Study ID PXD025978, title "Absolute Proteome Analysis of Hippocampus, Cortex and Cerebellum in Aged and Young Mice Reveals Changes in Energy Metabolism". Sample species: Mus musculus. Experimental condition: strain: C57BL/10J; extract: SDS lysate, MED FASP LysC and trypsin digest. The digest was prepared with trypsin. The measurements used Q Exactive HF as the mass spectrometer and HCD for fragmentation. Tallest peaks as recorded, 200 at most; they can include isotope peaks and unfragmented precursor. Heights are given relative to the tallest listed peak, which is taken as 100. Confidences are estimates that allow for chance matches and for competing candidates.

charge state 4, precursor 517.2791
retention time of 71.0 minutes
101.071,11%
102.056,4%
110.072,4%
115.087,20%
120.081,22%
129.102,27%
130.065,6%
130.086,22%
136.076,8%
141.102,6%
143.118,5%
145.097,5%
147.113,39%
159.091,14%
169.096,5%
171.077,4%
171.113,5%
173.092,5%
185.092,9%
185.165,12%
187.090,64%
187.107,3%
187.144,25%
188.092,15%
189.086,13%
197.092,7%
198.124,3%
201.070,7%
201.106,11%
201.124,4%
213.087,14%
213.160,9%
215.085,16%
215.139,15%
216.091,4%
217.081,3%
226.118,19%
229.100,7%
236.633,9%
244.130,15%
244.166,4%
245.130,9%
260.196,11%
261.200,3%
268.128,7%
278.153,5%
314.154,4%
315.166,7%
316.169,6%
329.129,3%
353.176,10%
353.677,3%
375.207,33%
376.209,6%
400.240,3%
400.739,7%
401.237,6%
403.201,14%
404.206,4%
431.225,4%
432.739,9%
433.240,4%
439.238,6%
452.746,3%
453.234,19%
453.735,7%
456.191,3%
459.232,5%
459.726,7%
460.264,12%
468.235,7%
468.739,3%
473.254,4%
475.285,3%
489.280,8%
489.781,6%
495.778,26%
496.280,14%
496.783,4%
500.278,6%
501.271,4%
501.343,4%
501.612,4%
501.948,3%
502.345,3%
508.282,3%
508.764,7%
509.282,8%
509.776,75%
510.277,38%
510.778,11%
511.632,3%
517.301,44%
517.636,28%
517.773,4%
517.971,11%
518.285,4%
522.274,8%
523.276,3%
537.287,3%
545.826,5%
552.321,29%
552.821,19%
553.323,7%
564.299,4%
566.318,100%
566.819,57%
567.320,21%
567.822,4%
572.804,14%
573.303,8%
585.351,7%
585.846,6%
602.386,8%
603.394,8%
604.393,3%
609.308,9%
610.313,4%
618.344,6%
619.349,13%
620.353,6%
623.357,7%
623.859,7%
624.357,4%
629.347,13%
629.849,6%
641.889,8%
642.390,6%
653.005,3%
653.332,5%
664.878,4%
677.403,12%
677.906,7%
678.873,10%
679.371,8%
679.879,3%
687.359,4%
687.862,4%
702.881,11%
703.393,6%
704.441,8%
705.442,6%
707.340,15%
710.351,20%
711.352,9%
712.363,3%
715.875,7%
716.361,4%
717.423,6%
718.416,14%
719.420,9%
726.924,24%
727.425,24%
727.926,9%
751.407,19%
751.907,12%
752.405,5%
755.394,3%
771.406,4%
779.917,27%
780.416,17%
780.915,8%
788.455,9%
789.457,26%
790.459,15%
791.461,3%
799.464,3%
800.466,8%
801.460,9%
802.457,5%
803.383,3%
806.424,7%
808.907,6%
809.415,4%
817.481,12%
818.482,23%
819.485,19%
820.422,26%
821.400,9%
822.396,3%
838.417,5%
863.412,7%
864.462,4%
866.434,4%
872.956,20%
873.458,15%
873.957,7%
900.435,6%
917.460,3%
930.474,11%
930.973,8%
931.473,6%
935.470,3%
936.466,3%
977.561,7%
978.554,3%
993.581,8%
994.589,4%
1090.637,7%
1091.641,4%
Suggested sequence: GGRYRDTVLLPQTSFPMK - firm, 99%
Precursor mass error: +4.5 ppm
Matched intensity: 31%
From protein: Isoleucine--tRNA ligase, mitochondrial (Iars2, Q8BIJ6)
Residues: 57-74
Protein's organism: Mus musculus
Observed mass: 2065.087 Da
Peak assignments:
imm(Q): 101.071
imm(F): 120.081
y1-H2O: 129.102
y1-NH3: 130.086
imm(Y): 136.076
y1: 147.113
y2: 278.153
b6^2+: 353.176
b6^2+ iso1: 353.677
y3: 375.207
y3 iso1: 376.209
b8^2+: 453.234
b8^2+ iso1: 453.735
y8-H2O^2+: 459.232
y8-NH3^2+: 459.726
y8^2+: 468.235
y8^2+ iso1: 468.739
b9^2+: 509.776
b9^2+ iso1: 510.277
b9^2+ iso2: 510.778
y4: 522.274
y4 iso1: 523.276
b10^2+: 566.318
b10^2+ iso1: 566.819
b10^2+ iso2: 567.320
b10^2+ iso3: 567.822
y10-NH3^2+: 572.804
y10-NH3^2+ iso1: 573.303
y5: 609.308
y5 iso1: 610.313
b12^2+: 678.873
b12^2+ iso1: 679.371
b12^2+ iso2: 679.879
y6: 710.351
y6 iso1: 711.352
y7: 838.417
y8-H2O: 917.460
y8: 935.470
y8 iso1: 936.466